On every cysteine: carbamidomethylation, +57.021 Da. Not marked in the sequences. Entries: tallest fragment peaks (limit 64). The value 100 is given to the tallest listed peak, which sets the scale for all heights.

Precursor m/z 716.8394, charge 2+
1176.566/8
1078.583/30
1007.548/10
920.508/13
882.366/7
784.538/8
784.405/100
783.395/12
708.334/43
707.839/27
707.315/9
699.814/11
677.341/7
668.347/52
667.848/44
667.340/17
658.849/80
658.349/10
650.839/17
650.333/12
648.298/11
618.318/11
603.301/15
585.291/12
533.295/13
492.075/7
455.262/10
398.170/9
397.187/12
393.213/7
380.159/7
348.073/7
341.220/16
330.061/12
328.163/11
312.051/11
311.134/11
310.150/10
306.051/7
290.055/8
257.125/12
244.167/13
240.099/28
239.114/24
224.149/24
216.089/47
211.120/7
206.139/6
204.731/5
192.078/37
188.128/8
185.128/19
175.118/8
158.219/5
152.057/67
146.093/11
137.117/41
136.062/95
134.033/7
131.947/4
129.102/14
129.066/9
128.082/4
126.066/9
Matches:
- QQASK[Label:13C(6)15N(2)]S[Phospho]PYNGVR[Label:13C(6)15N(4)] (prob. 99%)
Modifications: a heavy SILAC label on K5, phosphorylation on S6 and a heavy SILAC label on R12
Elemental formula: C44[13C]12H92N13[15N]6O22P
Calculated monoisotopic mass: 1431.6627 Da
Precursor error: +1.1 ppm
Cleavages seen: 7 of 11
Protein: Cyclin-L1 (CCNL1, Q9UK58)
Order taken from the database: S4-K5, S6-P7, G10-V11
Matched peaks: {"y1": 185.128, "y3": 341.220, "y4": 455.262, "y5": 618.318, "y7": 882.366, "y10": 1176.566, "b2": 257.125, "b3": 328.163, "y7-H3PO4": 784.405, "y8-H3PO4": 920.508, "y9-H3PO4": 1007.548, "y10-H3PO4": 1078.583, "b2-H2O": 239.114, "b2-NH3": 240.099, "b3-H2O": 310.150, "b3-NH3": 311.134, "b4-H2O": 397.187, "b4-NH3": 398.170, "b5-H2O": 533.295, "parent-H3PO4++": 667.848, "parent-H2O++": 707.839, "parent-NH3++": 708.334, "parent-H3PO4++ M+1": 668.347}

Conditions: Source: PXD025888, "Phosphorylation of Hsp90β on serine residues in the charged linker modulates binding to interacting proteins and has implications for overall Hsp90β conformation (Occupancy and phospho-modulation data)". The sample was taken from Homo sapiens. Tandem mass spectra were obtained on Orbitrap Fusion.